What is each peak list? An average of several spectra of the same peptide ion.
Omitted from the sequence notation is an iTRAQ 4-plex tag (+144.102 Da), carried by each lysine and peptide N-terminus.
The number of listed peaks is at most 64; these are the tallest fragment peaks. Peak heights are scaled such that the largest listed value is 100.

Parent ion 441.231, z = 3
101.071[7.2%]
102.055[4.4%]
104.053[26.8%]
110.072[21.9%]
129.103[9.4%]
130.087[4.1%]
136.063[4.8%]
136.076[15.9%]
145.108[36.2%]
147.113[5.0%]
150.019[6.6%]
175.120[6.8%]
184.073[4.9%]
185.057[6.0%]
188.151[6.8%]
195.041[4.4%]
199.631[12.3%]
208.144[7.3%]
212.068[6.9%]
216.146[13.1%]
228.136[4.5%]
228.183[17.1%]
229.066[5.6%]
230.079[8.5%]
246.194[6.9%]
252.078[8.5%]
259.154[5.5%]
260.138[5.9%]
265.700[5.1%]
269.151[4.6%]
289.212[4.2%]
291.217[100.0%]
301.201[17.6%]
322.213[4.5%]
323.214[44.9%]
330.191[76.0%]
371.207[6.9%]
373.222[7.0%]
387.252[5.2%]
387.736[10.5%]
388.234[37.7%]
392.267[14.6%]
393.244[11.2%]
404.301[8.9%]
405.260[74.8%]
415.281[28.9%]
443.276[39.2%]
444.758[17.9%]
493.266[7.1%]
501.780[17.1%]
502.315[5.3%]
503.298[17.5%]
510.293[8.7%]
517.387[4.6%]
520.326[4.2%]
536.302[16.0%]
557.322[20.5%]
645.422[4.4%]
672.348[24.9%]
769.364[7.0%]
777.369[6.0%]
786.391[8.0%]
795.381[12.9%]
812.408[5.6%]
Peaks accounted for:
  291.22 y1
  405.26 y2
  536.30 y3
  216.15 b1
  330.19 b2
  443.28 b3
  557.32 b4
  672.35 b5
  786.39 b6
  387.25 y2-H2O
  388.23 y2-NH3
  260.14 y3-NH3²⁺
  769.36 b6-NH3
  188.15 a1
  415.28 a3
  228.14 int. NI
  230.08 int. ND
  104.05 M immonium
  145.11 cleaved tag
Peptide candidates:
1) ANINDNMNK: 0.99
Mods: only the fixed ones
Molecular formula: C48[13C]6H92N16[15N]2O18S
Calculated monoisotopic mass: 1320.6700 Da
Share of listed intensity explained: 56%
Stretches of unproven order: none

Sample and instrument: Organism: Plasmodium falciparum. Precursor fragmentation: HCD.